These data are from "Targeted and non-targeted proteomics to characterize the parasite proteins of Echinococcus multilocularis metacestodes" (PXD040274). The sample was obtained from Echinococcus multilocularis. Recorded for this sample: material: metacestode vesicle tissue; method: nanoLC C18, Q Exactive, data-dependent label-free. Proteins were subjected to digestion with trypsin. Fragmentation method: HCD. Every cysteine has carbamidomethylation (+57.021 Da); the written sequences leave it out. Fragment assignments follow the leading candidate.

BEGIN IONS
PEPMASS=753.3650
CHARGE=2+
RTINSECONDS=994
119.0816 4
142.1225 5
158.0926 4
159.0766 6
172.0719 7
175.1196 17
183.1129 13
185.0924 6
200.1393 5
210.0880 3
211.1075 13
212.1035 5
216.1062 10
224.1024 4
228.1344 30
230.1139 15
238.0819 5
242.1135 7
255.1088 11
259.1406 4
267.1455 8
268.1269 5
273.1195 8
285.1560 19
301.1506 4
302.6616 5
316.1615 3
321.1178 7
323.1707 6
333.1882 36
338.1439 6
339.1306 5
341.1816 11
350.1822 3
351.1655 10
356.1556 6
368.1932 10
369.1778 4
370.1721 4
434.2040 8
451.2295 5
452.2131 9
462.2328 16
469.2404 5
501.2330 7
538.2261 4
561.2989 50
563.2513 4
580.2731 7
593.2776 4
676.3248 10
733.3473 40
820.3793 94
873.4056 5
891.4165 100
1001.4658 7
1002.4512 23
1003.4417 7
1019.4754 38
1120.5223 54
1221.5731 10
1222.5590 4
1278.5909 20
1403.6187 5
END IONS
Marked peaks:
- 158.0926: y1-NH3+
- 159.0766: GT internal
- 172.0719: NG internal
- 175.1196: y1+
- 200.1393: a2+
- 211.1075: b2-NH3+
- 212.1035: TQ-H2O internal
- 228.1344: b2+
- 230.1139: TQ internal
- 255.1088: NGT-H2O internal
- 259.1406: y2-NH3+
- 267.1455: b3-H2O+
- 268.1269: b3-NH3+
- 273.1195: NGT internal
- 285.1560: b3+
- 301.1506: TQA internal
- 316.1615: y3-NH3+
- 333.1882: y3+
- 368.1932: b4-H2O+
- 369.1778: b4-NH3+
- 462.2328: y4+
- 469.2404: b5-H2O+
- 501.2330: y10-H2O++
- 561.2989: y5+
- 676.3248: y6+
- 733.3473: y7+
- 820.3793: y8+
- 873.4056: y9-H2O+
- 891.4165: y9+
- 1001.4658: y10-H2O+
- 1002.4512: y10-NH3+
- 1019.4754: y10+
- 1120.5223: y11+
- 1221.5731: y12+
- 1278.5909: y13+
Peptide call: LNGTTQASGDVEGTR
Confidence: very high, 99%
Runners-up: none
Chemical formula: C59H100N20O26
Precursor mass error: +2.4 ppm
Matched intensity: 80%
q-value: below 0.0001
Protein: Nuclease sensitive element binding protein (EmuJ_000490500, A0A068Y5S9)
Species: Echinococcus multilocularis
Observed mass: 1504.715 Da
Residues whose order the peaks leave open: L1-N2, G13-T14